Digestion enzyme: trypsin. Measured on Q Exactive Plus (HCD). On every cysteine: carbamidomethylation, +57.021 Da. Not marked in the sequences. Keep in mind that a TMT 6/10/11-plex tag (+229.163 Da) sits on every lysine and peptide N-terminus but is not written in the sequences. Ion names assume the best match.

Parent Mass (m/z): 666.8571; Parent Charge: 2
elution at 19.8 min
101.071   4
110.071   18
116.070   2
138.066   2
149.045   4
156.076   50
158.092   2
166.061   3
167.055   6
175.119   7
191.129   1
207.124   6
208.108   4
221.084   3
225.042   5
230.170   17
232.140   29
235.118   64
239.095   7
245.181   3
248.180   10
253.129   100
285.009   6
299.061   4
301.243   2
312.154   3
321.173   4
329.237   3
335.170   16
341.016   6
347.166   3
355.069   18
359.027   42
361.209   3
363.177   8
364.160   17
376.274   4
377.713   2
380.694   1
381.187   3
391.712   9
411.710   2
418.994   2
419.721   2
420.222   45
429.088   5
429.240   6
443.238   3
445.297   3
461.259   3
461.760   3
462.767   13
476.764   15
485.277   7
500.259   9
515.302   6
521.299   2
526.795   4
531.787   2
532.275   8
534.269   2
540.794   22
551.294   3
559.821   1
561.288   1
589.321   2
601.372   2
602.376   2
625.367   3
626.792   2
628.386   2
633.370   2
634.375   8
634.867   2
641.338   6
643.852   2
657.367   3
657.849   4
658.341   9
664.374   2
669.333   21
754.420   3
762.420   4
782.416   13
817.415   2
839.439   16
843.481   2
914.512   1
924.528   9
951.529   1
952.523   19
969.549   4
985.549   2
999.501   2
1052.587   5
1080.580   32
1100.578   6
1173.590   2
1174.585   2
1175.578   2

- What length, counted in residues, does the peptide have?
  The peptide is 10 residues long.

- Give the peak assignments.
  y1 +H	156.076
y2 +P	253.129
y3 +Q	381.187
y5 +GI	551.294
y6 +L	664.374
b1 +M	361.209
b3 +GN	532.275
b4 +H	669.333
b5 +L	782.416
b5++	391.712
b6 +G	839.439
b6++	420.222
b7 +I	952.523
b7++	476.764
b8 +Q	1080.580
b8++	540.794
b9++ +P	589.321
y1-H2O	138.066
y2-H2O	235.118
y3-H2O	363.177
y3-NH3	364.160
y5-NH3	534.269
b6-NH3++	411.710
b8-H2O++	531.787
a4	641.338
a5	754.420
a7	924.528
a8	1052.587
precursor-H2O++	657.849
precursor-NH3++	658.341
immonium Q	101.071
immonium H	110.071
intact tag	230.170

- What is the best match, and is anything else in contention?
  1. MGNHLGIQPH (confidence 0.99)

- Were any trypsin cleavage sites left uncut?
  No missed sites.